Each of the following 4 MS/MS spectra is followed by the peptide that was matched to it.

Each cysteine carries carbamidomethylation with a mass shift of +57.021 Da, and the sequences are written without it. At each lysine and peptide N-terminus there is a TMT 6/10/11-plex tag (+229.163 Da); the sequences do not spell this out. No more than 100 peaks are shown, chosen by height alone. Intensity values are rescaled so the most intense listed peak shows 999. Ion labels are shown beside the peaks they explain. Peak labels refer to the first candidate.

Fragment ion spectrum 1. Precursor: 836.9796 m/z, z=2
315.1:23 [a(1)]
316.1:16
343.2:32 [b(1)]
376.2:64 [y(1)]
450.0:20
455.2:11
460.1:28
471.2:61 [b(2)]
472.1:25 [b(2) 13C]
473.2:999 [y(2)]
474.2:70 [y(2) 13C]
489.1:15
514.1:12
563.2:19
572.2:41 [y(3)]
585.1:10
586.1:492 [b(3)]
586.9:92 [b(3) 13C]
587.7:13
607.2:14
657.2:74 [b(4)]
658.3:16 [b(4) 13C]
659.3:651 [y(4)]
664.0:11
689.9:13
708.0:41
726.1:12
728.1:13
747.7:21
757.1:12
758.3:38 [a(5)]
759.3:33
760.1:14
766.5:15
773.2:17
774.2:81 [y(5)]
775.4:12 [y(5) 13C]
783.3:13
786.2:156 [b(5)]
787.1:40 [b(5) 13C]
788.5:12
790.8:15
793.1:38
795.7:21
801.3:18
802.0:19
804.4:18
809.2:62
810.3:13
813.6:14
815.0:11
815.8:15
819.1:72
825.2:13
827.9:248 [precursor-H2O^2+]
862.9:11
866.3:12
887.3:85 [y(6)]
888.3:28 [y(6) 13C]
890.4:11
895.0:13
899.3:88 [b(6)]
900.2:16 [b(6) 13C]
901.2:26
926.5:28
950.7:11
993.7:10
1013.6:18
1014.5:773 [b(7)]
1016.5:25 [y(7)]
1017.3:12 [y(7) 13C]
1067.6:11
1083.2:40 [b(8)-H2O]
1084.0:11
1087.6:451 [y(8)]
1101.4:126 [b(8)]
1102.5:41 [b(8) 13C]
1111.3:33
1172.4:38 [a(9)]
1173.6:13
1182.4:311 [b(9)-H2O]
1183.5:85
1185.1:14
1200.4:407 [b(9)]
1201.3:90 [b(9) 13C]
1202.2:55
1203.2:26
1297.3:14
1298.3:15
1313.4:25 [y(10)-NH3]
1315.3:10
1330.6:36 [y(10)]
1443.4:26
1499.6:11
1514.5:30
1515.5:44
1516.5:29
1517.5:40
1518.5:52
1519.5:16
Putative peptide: LQDAELDSVPK, probability 99%
Modified residues: only the fixed ones
Bond coverage: 10 of 10

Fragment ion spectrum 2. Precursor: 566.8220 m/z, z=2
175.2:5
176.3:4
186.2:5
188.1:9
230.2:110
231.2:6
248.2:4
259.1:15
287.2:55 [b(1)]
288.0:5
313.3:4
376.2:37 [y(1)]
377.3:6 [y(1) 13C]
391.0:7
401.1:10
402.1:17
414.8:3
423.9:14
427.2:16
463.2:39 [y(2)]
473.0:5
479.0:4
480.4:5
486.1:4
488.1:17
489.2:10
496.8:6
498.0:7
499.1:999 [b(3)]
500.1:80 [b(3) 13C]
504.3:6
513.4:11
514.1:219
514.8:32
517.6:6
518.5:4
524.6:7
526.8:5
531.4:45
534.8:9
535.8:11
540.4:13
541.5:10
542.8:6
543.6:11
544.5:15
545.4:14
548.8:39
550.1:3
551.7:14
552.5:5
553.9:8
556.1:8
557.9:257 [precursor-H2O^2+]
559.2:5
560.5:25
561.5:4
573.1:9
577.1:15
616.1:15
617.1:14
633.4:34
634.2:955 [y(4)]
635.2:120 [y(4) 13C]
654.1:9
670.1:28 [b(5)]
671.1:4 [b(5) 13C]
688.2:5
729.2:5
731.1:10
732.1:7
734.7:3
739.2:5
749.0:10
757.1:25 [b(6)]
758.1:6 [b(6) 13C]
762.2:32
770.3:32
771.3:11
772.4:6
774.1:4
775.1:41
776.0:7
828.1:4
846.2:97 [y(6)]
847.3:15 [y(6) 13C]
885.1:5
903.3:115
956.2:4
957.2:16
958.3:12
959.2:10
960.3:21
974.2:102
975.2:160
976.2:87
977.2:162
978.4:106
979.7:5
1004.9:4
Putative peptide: GPDGNSK, probability 95%
Modified residues: only the fixed ones
Bond coverage: 4 of 6

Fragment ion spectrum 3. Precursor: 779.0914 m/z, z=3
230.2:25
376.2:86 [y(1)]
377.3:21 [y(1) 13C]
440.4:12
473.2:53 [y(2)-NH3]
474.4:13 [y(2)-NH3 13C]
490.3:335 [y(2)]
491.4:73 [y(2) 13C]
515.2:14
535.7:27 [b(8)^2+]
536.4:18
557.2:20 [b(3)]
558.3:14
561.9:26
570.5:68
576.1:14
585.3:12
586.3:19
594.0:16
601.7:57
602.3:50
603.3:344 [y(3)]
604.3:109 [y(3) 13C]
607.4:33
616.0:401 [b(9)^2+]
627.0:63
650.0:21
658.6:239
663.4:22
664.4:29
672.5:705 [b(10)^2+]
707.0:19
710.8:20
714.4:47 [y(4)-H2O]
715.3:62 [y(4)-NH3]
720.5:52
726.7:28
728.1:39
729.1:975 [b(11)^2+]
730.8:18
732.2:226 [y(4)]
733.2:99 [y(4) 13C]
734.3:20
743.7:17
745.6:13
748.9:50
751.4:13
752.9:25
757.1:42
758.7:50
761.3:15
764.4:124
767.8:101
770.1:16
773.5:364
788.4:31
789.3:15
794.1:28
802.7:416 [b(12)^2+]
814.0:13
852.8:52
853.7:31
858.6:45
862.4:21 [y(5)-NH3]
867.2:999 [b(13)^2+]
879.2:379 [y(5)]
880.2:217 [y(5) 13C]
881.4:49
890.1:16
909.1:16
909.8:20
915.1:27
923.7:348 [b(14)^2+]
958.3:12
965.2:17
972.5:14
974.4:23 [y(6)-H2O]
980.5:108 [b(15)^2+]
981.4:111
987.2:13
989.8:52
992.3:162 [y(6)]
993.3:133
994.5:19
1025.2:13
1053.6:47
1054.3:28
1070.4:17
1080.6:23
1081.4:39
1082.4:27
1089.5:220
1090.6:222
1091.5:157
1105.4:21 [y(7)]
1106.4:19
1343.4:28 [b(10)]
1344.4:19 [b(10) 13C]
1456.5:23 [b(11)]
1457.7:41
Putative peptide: GNRPNSTNCIIFEINK, probability 99%
Modified residues: only the fixed ones
Bond coverage: 9 of 15

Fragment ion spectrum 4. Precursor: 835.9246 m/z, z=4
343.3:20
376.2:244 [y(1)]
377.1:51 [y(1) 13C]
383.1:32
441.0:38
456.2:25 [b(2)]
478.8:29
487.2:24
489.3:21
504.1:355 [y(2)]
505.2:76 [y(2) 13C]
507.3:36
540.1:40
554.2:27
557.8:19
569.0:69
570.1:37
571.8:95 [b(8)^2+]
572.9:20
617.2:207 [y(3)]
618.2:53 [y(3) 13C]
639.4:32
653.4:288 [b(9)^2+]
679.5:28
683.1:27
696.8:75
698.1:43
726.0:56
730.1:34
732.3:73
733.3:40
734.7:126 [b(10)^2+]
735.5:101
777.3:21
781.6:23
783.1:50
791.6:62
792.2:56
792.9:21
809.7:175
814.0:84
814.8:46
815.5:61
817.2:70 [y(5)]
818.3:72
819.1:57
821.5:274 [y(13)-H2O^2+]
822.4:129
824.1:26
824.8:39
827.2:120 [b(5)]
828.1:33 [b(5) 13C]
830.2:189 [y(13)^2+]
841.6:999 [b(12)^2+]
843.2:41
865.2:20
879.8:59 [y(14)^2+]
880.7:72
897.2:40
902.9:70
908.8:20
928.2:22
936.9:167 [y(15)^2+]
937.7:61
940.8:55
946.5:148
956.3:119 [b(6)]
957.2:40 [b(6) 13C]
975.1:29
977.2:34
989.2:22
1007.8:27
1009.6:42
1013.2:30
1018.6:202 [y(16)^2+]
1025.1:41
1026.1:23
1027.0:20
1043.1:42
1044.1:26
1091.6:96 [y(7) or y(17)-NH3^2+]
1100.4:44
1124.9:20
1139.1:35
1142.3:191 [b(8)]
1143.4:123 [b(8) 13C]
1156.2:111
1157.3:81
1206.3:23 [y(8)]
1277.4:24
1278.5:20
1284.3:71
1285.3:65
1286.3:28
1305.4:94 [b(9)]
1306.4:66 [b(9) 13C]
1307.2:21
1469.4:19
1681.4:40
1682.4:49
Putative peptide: LLNQEEGEYYNVPVADADNCSLLQK, probability 99%
Modified residues: only the fixed ones
Bond coverage: 13 of 24

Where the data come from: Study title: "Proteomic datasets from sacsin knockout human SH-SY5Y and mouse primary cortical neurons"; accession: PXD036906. Sample: Mus musculus. The digestion used trypsin. How were the ions fragmented? By CID. Fragment masses are of low resolution, good to about 0.5 m/z.